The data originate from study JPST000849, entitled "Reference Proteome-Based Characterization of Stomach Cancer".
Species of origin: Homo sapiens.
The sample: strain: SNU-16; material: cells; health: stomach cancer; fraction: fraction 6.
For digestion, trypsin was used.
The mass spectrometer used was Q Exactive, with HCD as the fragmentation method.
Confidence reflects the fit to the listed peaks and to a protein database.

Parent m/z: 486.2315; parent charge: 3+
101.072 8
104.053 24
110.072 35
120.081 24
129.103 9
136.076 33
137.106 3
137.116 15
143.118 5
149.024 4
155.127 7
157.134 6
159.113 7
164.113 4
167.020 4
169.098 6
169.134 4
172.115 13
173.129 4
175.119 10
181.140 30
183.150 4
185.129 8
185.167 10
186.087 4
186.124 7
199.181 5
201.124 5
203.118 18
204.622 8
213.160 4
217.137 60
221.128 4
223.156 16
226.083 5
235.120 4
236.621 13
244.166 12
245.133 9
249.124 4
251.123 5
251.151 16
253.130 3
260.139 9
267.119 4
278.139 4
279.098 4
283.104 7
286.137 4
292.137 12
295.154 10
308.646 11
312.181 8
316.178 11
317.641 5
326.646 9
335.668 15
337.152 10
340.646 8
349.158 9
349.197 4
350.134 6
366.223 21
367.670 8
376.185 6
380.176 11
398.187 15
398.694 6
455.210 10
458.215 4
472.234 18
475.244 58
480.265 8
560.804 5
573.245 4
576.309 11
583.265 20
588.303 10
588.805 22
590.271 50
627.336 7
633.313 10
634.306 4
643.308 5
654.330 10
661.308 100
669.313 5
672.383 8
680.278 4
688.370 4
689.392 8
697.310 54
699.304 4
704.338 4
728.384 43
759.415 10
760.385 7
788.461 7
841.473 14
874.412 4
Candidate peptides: {"HIM[Oxidation]GQNVADYMR[Label:13C(6)]": "99%"}
PTMs: oxidation on M3 and a heavy SILAC label on R12
Chemical formula: C54[13C]6H95N19O19S2
Calculated mass: 1455.6694 Da
Precursor error: +2.2 ppm
Explained intensity: 47%
Cleavages seen: 10 of 11
Peak identities: y1 (181.140), y2 (312.181), y3 (475.244), y4 (590.271), y5 (661.308), y7 (874.412), b2 (251.151), b3 (398.187), b4 (455.210), b5 (583.265), b5^2+ (292.137), b6 (697.310), b6^2+ (349.158), b7^2+ (398.694), y1-17 (164.113), y2-17 (295.154), y3-17 (458.215), b3-18 (380.176), b6-64 (633.313), b6-17 (680.278), b6-17^2+ (340.646), a2 (223.156), a6 (669.313), int. GQ (186.087), int. DY (279.098), int. ADY (350.134), imm. Q (101.072), imm. M (104.053), imm. H (110.072), imm. Y (136.076)